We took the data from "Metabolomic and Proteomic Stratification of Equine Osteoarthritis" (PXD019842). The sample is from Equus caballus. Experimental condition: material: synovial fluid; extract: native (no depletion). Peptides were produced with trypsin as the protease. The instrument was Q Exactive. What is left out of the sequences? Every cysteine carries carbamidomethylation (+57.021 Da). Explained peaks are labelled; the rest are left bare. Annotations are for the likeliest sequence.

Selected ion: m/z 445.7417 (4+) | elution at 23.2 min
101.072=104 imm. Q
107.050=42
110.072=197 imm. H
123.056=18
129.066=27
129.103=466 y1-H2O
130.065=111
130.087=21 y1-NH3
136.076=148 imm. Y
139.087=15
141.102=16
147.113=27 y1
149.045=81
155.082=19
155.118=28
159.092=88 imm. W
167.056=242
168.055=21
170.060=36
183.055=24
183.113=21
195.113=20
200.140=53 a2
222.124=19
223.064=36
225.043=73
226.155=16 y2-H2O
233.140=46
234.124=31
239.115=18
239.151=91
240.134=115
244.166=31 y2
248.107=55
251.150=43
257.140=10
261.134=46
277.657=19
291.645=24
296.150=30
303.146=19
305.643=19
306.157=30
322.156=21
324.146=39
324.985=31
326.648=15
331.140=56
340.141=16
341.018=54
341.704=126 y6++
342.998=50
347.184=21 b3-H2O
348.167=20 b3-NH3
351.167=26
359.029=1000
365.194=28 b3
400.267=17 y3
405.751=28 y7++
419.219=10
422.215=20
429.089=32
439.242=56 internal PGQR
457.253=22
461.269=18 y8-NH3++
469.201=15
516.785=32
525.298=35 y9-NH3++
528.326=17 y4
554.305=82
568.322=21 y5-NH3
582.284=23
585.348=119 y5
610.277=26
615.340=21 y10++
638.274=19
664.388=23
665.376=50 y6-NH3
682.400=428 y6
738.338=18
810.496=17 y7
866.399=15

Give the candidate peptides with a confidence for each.
NLHWYQQKPGQRPK (confident)